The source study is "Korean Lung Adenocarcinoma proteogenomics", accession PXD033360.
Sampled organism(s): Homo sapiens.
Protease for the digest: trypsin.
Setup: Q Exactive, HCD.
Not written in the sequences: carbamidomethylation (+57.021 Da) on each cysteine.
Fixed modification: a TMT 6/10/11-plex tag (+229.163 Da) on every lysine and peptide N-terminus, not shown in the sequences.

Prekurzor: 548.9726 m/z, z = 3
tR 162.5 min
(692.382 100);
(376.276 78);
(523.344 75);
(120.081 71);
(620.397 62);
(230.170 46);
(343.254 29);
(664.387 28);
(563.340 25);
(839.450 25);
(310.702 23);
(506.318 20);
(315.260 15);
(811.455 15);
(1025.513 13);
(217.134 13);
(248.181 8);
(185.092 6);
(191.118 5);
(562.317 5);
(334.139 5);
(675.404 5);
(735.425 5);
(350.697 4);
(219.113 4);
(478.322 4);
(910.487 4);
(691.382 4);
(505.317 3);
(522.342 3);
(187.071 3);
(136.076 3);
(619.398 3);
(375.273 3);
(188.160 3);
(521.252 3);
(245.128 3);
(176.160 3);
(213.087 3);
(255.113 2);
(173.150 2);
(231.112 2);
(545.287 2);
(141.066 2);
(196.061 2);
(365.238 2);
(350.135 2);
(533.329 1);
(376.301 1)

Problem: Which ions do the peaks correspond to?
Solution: y1 +K (376.276), y2 +F (523.344), y3 +P (620.397), y3++ (310.702), y4 +D (735.425), b1 +L (343.254), b2 +Y (506.318), b3 +G (563.340), b4 +E (692.382), b5 +F (839.450), b6 +A (910.487), b7 +D (1025.513), a1 (315.260), a2 (478.322), a4 (664.387), a5 (811.455), internal DP-CO (185.092), internal GE (187.071), internal FA-CO (191.118), internal DP (213.087), internal PF-CO (217.134), internal FA (219.113), internal PF (245.128), internal GEF (334.139), internal YGE (350.135), F immonium (120.081), Y immonium (136.076), whole tag (230.170)

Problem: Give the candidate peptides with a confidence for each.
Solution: LYGEFADPFK, probability 0.99

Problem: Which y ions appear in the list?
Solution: y1, y2, y3 and y4.

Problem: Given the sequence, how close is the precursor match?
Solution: The calculated value is m/z 548.9728, and the resulting error is -0.3 ppm.